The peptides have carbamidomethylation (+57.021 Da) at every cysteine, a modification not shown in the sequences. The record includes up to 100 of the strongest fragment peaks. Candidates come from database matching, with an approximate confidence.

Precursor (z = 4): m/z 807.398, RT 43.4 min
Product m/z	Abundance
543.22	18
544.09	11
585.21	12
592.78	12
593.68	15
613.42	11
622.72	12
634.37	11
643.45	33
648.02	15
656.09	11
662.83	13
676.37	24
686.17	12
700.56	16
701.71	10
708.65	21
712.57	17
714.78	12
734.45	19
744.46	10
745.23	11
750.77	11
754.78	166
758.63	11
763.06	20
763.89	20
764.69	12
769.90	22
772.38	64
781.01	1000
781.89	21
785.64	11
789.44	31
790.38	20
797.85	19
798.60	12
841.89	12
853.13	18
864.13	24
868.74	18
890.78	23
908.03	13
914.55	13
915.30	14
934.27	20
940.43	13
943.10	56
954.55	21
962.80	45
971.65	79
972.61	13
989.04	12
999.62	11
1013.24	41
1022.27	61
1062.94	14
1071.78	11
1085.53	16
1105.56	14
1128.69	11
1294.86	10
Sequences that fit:
- VIQRGDADVMVTGGTEAPLTRMSFAGFSANK (0.90)
PTMs: none; Elemental formula: C138H224N40O45S2; Calculated mass: 3225.5911 Da; Bonds covered: 5 of 30; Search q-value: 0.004; Protein: 3-oxoacyl-[acyl-carrier-protein] synthase 2 (fabF, O34340); Taxon: Bacillus subtilis; Precursor neutral mass: 3225.563 Da; Residues whose order the peaks leave open: V1-V9, M10-V11, G14-T15, E16-K31
Fragment ions: y16²⁺ at 864.13 | y18²⁺ at 943.10 | y19²⁺ at 971.65 | y20²⁺ at 1022.27 | b9 at 954.55 | b12²⁺ at 643.45 | y7-H2O at 676.37 | y14-H2O²⁺ at 754.78

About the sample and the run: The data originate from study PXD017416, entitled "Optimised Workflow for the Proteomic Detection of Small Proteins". Species sampled: Bacillus subtilis subsp. subtilis str. 168. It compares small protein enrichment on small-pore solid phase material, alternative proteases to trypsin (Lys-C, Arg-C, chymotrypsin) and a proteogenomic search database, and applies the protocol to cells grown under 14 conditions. Experimental condition: strain: 168 trp+; material: cells (intracellular proteins); extract: Lys-C digest; method: LTQ Orbitrap Elite, CID. Proteolysis: trypsin. Peptides were fragmented with CID. Low-resolution MS/MS; allow 0.5 m/z on fragment masses.